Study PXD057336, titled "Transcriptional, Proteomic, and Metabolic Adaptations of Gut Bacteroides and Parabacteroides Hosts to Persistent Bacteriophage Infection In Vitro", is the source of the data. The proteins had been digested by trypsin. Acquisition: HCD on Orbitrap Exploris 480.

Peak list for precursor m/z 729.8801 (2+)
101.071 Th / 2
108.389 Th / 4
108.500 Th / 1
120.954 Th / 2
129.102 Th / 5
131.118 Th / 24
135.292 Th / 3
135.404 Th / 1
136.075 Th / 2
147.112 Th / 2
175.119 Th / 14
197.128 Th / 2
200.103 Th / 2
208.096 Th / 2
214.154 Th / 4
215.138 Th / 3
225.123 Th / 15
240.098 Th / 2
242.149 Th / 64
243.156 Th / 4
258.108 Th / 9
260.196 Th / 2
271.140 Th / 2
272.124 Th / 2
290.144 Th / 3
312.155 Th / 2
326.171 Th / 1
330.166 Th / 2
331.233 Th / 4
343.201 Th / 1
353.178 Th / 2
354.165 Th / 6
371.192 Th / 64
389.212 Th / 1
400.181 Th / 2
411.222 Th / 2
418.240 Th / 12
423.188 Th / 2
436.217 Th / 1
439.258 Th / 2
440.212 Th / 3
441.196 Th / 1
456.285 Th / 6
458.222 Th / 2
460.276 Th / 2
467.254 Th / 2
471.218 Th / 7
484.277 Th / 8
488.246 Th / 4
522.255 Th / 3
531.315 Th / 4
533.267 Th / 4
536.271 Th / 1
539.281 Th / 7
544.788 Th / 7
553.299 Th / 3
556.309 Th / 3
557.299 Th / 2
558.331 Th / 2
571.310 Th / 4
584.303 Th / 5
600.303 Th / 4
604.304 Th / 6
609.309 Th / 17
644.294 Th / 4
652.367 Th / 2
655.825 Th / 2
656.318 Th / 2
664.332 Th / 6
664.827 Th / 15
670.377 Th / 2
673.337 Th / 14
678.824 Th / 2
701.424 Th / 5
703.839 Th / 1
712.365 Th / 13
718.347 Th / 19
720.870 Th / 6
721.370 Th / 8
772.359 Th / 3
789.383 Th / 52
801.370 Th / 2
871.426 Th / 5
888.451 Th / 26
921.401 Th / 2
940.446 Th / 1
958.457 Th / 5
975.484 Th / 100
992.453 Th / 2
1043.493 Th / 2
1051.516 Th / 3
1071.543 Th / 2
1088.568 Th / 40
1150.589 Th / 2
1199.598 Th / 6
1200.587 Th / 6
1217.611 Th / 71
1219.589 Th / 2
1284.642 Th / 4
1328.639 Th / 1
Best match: LQEISVANADKDR
Certainty: 99%
Mods: none
Chemical formula: C60H103N19O23
Precursor error: -1.2 ppm
Bond coverage: 12 of 12
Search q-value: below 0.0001
Stretches of unproven order: none
Peak annotations: immonium Q 101.071, y1 175.119, a2 214.154, b2-NH3 225.123, int QE-H2O 240.098, b2 242.149, int QE 258.108, y2 290.144, int EIS-H2O 312.155, int EIS 330.166, a3 343.201, b3-H2O 353.178, b3-NH3 354.165, b3 371.192, y3 418.240, y8-NH3++ 436.217, a4 456.285, int QEIS 458.222, b4-NH3 467.254, b4 484.277, y9++ 488.246, y4 533.267, y10-NH3++ 536.271, y10++ 544.788, b5-H2O 553.299, b5 571.310, y11-H2O++ 600.303, y5 604.304, y11++ 609.309, b6-H2O 652.367, y12-H2O++ 664.332, y12-NH3++ 664.827, b6 670.377, y12++ 673.337, y6 718.347, p-H2O++ 720.870, p-NH3++ 721.370, y7-NH3 772.359, y7 789.383, y8-NH3 871.426, y8 888.451, y9-NH3 958.457, y9 975.484, y10-NH3 1071.543, y10 1088.568, y11-H2O 1199.598, y11-NH3 1200.587, y11 1217.611, b12 1284.642, y12-NH3 1328.639